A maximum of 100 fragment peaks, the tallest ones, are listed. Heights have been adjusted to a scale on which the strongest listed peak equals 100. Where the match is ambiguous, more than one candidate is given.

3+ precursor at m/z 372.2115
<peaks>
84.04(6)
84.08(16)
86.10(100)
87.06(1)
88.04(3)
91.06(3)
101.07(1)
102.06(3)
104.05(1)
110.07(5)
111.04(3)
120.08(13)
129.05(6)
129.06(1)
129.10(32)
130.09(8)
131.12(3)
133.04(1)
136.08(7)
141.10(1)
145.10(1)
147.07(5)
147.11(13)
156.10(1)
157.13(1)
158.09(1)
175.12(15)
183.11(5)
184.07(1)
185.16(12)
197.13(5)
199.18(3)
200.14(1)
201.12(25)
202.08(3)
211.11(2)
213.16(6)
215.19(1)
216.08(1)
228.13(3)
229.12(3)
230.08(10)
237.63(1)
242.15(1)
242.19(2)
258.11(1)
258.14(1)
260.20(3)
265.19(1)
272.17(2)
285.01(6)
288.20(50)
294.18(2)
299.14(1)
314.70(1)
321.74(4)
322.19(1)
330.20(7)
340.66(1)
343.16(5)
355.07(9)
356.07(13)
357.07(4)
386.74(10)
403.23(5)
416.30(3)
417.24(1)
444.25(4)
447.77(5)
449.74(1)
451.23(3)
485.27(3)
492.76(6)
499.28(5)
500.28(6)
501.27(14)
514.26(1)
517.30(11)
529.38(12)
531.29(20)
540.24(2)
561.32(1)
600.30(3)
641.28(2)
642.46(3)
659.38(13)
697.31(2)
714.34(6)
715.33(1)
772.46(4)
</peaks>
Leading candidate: INDLKQDLR [99%]
Calculated mass: 1113.6142 Da | Precursor mass error: -1.4 ppm | Intensity explained: 55% | Bond coverage: 8 of 8 | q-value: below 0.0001 | Stretches of unproven order: none
Annotated peaks: 175.12 is y1 | 288.20 is y2 | 403.23 is y3 | 531.29 is y4 | 659.38 is y5 | 330.20 is y5^2 | 772.46 is y6 | 386.74 is y6^2 | 444.25 is y7^2 | 501.27 is y8^2 | 228.13 is b2 | 343.16 is b3 | 158.09 is y1-17 | 514.26 is y4-17 | 492.76 is y8-17^2 | 211.11 is b2-17 | 200.14 is a2 | 201.12 is DL-28 internal | 202.08 is ND-28 internal | 229.12 is DL internal | 230.08 is ND internal | 242.19 is LK internal | 84.04 is imm. Q-17 | 84.08 is imm. K-17 | 86.10 is imm. L/I | 87.06 is imm. N | 88.04 is imm. D | 101.07 is imm. Q

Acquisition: Sample species: Nasonia vitripennis. The protein sample was treated with trypsin for digestion. Instrument: Q Exactive HF.